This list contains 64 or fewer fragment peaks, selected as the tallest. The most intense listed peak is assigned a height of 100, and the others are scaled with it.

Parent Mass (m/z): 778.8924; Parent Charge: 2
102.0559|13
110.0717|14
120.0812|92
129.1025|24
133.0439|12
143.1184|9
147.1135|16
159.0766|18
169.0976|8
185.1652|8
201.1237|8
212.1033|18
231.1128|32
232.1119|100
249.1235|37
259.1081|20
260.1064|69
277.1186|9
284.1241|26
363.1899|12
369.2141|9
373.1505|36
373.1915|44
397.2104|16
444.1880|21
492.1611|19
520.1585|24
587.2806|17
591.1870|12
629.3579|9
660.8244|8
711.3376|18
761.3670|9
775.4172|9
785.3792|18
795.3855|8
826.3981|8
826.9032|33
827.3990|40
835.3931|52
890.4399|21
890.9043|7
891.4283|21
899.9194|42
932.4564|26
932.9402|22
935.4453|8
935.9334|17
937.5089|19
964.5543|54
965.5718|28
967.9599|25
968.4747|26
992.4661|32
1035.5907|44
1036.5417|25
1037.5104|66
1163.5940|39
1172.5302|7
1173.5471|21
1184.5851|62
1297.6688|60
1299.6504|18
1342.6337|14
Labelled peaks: [(147.1135, "y1 +K"), (775.4172, "y7"), (890.4399, "y8 +D"), (1037.5104, "y9 +F"), (1184.5851, "y10 +F"), (1297.6688, "y11 +L"), (260.1064, "b2 +C[+57.0215]V"), (373.1915, "b3 +L"), (129.1025, "y1-H2O"), (201.1237, "y2-NH3"), (629.3579, "y6-NH3"), (133.0439, "a1"), (232.1119, "a2"), (102.0559, "immonium E"), (120.0812, "immonium F")]
Ranking:
#1 C[+57.0215]VLFFDELDSIAK (prob. 99%)
Chemical formula: C71H109N15O22S; Error: +7.1 ppm; Share of listed intensity explained: 37%; Bond coverage: 6 of 12; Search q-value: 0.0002; Protein: Transitional endoplasmic reticulum ATPase (VCP, P55072); Residues: 572-584; Protein's organism: Homo sapiens; Specificity: one end was not made by the enzyme; Stretches of unproven order: C1-V2, E7-A12

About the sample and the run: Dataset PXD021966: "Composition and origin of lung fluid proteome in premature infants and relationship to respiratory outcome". The biological material was derived from Homo sapiens. Global proteomics of tracheal aspirate and plasma from intubated extremely premature infants with lung injury, to find the composition and origin of lung fluid proteins and candidate biomarkers of later respiratory outcome. This deposit contains tracheal aspirate and plasma runs from different infants. The sample: material: tracheal aspirate; clinical group: intubated premature infant with lung injury. Proteolytic enzyme: trypsin. Peptides were fragmented with HCD and the spectra were recorded on Q Exactive.